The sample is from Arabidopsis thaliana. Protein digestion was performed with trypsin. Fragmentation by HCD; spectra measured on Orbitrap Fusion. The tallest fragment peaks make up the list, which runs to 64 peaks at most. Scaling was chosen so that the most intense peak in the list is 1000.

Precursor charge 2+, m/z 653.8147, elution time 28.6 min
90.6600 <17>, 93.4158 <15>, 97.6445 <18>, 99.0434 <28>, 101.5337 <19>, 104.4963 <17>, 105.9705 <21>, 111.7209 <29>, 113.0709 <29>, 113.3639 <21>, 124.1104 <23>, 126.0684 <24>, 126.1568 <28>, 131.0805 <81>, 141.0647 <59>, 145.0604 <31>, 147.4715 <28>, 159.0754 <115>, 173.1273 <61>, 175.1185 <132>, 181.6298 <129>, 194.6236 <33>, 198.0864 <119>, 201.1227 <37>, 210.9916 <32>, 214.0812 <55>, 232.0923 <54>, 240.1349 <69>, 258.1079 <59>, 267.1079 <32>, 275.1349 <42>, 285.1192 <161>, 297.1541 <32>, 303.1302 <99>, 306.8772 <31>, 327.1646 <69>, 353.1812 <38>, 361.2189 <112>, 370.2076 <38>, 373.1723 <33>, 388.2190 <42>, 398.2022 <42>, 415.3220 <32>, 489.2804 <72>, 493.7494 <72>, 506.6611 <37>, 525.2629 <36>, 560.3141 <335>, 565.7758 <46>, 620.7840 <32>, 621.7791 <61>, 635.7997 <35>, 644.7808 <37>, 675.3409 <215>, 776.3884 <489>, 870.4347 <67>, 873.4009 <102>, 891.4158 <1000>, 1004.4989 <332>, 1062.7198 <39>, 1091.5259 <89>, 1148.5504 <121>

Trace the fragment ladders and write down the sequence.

Converting the precursor at m/z 653.8147 (2+) to neutral mass gives 1305.615 Da.

The y series is read from the C-terminus and starts from water plus a proton (19.018):
y1 175.1185: +156.1007 = R
y3 361.2189: +186.1004 = possibly S + V
y4 489.2804: +128.0615 = Q
y5 560.3141: +71.0337 = A
y6 675.3409: +115.0268 = D
y7 776.3884: +101.0475 = T
y8 891.4158: +115.0274 = D
y9 1004.4989: +113.0831 = L/I
y10 1091.5259: +87.0270 = S
y11 1148.5504: +57.0245 = G
Last y ion to MH+: 158.07 = possibly A + S, or G + T

b series from the N-terminal end, starting value H+ (1.007):
b2 159.0754: +158.0681 = possibly A + S, or G + T
b4 303.1302: +144.0548 = possibly G + S

So far the sequence reads [158.0681 Da]GSLDTDAQ[186.1004 Da]R, with masses in place of the unread parts. L = Leu or Ile.

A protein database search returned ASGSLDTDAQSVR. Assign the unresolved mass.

158.0681 Da is AS, whose residues add up to 158.069.
186.1004 Da is SV, whose residues add up to 186.100.
Peptide mass: 1305.616 Da (calculated).

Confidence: 99%
Peaks accounted for:
891.4158  y8
776.3884  y7
560.3141  y5
1004.4989  y9
675.3409  y6
285.1192  b4-18
175.1185  y1
1148.5504  y11
198.0864  b3-18
159.0754  b2
361.2189  y3
873.4009  y8-18
303.1302  b4
1091.5259  y10
131.0805  a2
493.7494  y9-18^2
489.2804  y4
173.1273  internal SL-28
141.0647  b2-18
214.0812  internal SGS-18
232.0923  internal SGS
565.7758  y11-18^2
398.2022  b5-18
275.1349  a4
201.1227  internal SL
373.1723  internal GSLD
145.0604  internal SG